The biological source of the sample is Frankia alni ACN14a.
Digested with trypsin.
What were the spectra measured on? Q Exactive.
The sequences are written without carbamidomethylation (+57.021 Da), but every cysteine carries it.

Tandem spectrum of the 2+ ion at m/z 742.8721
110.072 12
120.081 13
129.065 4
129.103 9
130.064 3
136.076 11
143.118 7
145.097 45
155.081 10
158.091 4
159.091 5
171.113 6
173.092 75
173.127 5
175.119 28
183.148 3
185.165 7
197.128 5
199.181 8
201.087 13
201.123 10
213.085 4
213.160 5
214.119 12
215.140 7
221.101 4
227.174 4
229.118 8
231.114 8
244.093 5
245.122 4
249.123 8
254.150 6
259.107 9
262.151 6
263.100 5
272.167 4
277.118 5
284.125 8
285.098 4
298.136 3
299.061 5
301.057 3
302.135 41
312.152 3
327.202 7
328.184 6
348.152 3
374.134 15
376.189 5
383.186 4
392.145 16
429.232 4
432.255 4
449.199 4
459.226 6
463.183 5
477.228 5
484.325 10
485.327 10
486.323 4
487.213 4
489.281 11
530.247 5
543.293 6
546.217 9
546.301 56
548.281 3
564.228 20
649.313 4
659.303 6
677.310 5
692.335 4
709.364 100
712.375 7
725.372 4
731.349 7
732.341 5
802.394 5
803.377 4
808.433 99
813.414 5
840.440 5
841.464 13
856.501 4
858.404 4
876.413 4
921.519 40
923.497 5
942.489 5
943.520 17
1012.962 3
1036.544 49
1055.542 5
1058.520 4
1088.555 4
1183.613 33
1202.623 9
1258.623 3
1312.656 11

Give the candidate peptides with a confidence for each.
TAEFDIVYGGGISR, probability 0.99

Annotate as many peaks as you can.
120.081 is immonium F, 136.076 is immonium Y, 143.118 is internal GI-CO, 145.097 is a2, 155.081 is b2-H2O, 158.091 is y1-NH3, 171.113 is internal GI, 173.092 is b2, 173.127 is internal IS-CO, 175.119 is y1, 185.165 is internal IV-CO, 201.087 is internal AE, 201.123 is internal IS, 213.160 is internal IV, 229.118 is internal DI, 245.122 is y2-NH3, 249.123 is internal EF-CO, 259.107 is internal EF-H2O, 262.151 is y2, 277.118 is internal EF, 284.125 is b3-H2O, 302.135 is b3, 328.184 is internal DIV, 374.134 is internal EFD-H2O, 376.189 is internal FDI, 392.145 is internal EFD, 432.255 is y4, 449.199 is b4, 463.183 is internal AEFD, 489.281 is y5, 546.217 is b5-H2O, 546.301 is y6, 564.228 is b5, 659.303 is b6-H2O, 677.310 is b6, 709.364 is y7, 808.433 is y8, 921.519 is y9, 1036.544 is y10, 1183.613 is y11, 1312.656 is y12

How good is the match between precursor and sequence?
Calculated m/z 742.8726 implies an error of -0.7 ppm.

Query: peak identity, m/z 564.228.
m/z 564.228 is assigned as b5, that is, the first 5 residues (TAEFD), charge 1+.

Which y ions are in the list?
y1, y2, y4, y5, y6, y7, y8, y9, y10, y11 and y12.